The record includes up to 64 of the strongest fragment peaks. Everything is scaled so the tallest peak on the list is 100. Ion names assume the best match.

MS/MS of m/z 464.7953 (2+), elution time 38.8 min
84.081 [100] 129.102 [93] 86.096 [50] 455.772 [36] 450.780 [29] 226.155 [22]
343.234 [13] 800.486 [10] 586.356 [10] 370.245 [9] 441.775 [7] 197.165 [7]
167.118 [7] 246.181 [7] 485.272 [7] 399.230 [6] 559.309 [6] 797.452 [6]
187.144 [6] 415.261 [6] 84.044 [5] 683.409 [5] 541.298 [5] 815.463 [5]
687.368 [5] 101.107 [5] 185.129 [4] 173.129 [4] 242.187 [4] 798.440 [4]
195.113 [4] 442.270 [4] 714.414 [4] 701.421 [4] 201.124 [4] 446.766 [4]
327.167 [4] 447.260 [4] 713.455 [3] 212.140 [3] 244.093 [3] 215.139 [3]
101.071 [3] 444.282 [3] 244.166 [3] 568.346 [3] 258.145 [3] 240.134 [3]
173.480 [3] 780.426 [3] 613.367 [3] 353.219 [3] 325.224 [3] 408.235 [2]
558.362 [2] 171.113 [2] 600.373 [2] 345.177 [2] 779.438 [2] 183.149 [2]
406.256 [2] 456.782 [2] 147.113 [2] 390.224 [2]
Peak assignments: 84.081 is immonium K-NH3, 86.096 is immonium L/I, 101.107 is a1, 246.181 is y2, 325.224 is y3-H2O, 343.234 is y3, 406.256 is b8²⁺, 558.362 is a6, 568.346 is b6-H2O, 586.356 is b6, 600.373 is y6, 683.409 is b7, 713.455 is y7, 800.486 is y8
Top hit: KSLGSLPKV
Assignment confidence: confident
Modifications: none; Mass error: +0.8 ppm; Matched intensity: 37%; Bonds covered: 6 of 8; Source protein: Elongin-A (ELOA, Q14241); Neutral mass: 927.576 Da

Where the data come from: Sample: Homo sapiens. Recorded for this sample: run type: fraction series; strain: SK-N-MC expressing HLA-A*02:01; material: cells; health: Ewing sarcoma; treatment: interferon gamma; dose: 100 IU/mL; time: 24 h; extract: HLA class I peptides (bb7.2 immunoprecipitation); fraction: 7. There was no protease digestion in this experiment. Spectra were recorded on Orbitrap Fusion using HCD fragmentation.